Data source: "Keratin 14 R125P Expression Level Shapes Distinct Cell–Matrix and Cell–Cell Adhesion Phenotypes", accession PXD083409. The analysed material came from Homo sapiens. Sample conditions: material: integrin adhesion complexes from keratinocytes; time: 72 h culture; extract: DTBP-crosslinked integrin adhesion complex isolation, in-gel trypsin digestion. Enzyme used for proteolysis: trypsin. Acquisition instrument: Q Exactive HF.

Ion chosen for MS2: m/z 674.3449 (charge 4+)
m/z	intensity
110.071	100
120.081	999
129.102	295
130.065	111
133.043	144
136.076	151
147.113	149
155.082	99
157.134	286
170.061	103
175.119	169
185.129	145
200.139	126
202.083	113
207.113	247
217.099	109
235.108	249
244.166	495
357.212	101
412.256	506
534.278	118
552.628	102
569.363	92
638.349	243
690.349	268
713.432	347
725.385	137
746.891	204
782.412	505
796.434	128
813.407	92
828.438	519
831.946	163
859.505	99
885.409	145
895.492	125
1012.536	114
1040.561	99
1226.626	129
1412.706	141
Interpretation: ALEATTEHIRQELAVFC[Carbamidomethyl]SPEPPAK [90%]
Bonds covered: 10 of 23
Source protein: Talin-1 (TLN1, Q9Y490)
Species: Homo sapiens
Order not shown by the fragments: A1-L2, E3-E12, P19-E20, P21-A23
Marked peaks: {"110.071": "immonium H", "120.081": "immonium F", "129.102": "y1-18", "133.043": "immonium C(cam)", "147.113": "y1", "157.134": "a2", "185.129": "b2", "200.139": "y2-18", "412.256": "y4", "638.349": "y6", "690.349": "b12(2+)", "725.385": "y7", "746.891": "b13(2+)", "782.412": "b14(2+)", "831.946": "b15(2+)", "885.409": "y8"}